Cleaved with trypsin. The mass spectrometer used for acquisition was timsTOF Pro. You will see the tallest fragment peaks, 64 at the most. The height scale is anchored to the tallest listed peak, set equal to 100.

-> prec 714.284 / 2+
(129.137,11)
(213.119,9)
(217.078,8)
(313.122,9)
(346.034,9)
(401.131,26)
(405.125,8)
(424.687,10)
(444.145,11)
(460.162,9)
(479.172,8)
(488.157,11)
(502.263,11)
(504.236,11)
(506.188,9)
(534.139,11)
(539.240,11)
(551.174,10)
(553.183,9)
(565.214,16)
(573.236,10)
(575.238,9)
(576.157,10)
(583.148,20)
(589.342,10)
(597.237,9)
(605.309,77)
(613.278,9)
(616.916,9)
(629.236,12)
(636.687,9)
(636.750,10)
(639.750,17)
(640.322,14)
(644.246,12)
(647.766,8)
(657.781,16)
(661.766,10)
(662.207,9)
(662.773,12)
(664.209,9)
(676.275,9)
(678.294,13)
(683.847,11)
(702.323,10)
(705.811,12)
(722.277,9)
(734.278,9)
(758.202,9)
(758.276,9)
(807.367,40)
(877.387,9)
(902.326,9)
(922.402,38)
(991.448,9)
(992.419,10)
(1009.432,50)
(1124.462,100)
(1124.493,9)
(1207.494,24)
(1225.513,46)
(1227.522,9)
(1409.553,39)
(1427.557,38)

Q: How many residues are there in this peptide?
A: The peptide has 13 residues.

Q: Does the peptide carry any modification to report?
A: Modifications to report: none.

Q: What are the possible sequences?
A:
- SDTDSDSDTDELK, 0.99

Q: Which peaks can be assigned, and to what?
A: b4-H2O at 401.131, DSDS internal at 405.125, b5-H2O at 488.157, y5 at 605.309, y12-H2O++ at 661.766, y6-H2O at 702.323, y7 at 807.367, y8 at 922.402, y9-NH3 at 992.419, y9 at 1009.432, y10 at 1124.462, y11-H2O at 1207.494, y11 at 1225.513

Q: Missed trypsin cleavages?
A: The peptide contains none.